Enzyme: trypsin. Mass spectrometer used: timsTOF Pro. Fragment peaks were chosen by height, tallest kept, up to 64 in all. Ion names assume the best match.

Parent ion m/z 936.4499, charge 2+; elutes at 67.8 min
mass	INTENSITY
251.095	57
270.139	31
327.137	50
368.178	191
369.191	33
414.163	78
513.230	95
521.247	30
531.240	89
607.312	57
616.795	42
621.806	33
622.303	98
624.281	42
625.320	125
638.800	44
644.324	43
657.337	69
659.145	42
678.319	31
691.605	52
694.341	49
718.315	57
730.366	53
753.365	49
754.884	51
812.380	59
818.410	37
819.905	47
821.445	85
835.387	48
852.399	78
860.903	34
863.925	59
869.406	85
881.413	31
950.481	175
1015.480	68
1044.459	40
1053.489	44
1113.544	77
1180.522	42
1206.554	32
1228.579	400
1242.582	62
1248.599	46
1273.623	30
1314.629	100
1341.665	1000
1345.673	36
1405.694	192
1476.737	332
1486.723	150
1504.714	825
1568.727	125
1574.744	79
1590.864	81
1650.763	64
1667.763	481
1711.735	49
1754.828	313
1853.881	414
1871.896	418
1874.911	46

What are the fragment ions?
368.178 -> y(3), 531.240 -> y(4), 644.324 -> y(5), 625.320 -> b(6), 821.445 -> b(8), 950.481 -> b(9), 1113.544 -> b(10), 1228.579 -> b(11), 1341.665 -> b(12), 1504.714 -> b(13), 1667.763 -> b(14), 1754.828 -> b(15), 513.230 -> y(4)-H2O, 270.139 -> b(3)-H2O, 607.312 -> b(6)-H2O, 1486.723 -> b(13)-H2O, 1871.896 -> prec, 414.163 -> YYS internal

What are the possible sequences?
- VSTVTHPVEYDLYYSV (99%)

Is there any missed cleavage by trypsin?
None.

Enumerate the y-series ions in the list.
y3, y4 and y5.